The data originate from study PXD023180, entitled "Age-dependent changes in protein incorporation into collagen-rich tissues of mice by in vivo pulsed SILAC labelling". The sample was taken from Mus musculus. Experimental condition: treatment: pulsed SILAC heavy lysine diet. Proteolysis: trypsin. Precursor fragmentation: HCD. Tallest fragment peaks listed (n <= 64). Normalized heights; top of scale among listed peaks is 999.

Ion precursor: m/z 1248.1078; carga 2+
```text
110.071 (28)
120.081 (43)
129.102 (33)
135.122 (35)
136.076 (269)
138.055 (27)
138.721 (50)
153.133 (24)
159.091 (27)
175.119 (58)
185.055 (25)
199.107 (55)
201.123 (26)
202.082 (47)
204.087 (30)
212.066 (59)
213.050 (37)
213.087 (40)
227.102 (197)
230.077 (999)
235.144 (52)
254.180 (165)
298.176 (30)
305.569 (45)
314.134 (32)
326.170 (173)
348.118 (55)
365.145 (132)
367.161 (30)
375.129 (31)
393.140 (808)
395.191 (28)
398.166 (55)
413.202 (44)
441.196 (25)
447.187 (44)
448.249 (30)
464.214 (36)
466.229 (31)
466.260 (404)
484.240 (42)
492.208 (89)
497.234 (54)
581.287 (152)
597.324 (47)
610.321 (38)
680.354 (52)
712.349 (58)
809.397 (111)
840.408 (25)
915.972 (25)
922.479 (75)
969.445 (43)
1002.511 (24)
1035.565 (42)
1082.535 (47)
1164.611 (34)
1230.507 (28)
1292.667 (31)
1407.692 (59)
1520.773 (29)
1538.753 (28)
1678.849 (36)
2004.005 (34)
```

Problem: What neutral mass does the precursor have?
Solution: Using (m/z − 1.00728) × 2, the mass is 2494.201 Da.

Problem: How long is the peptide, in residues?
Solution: Length: 22 residues.

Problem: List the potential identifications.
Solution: DNYVPEVSALDQEIIEVDPDTK(+6)
How sure: near certain

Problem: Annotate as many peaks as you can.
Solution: 230.077 is b(2) | 393.140 is b(3) | 466.260 is y(4) | 136.076 is Imm-Y | 227.102 is int(PE) | 326.170 is int(VPE) | 254.180 is y(2) | 581.287 is y(5) | 365.145 is a(3) | 809.397 is y(7) | 492.208 is b(4) | 922.479 is y(8) | 212.066 is b(2)-H2O | 1407.692 is y(12) | 199.107 is int(PE-CO) | 680.354 is y(6) | 597.324 is int(PEVSAL) | 202.082 is a(2) | 413.202 is int(PEVS) | 484.240 is int(PEVSA) | 1035.565 is y(9) | 213.087 is int(DP) | 213.050 is b(2)-NH3 | 1678.849 is y(15) | 464.214 is a(4) | 135.122 is y(1)-H2O | 2004.005 is y(18) | 1164.611 is y(10) | 314.134 is int(PDT) | 375.129 is b(3)-H2O | 1292.667 is y(11) | 448.249 is y(4)-H2O | 1520.773 is y(13) | 441.196 is int(EVDP) | 1002.511 is y(18)(2+) | 153.133 is y(1)

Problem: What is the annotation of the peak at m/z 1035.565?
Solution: Peak at m/z 1035.565, assigned y(9): the last 9 residues (IIEVDPDTK), charge 1+.

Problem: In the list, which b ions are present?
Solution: b2, b3 and b4.

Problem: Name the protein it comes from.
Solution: Small ribosomal subunit protein eS17 (Rps17, P63276), residues 82 to 103.

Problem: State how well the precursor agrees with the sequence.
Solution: The m/z should be 1248.1102 in theory, so the error is -1.9 ppm.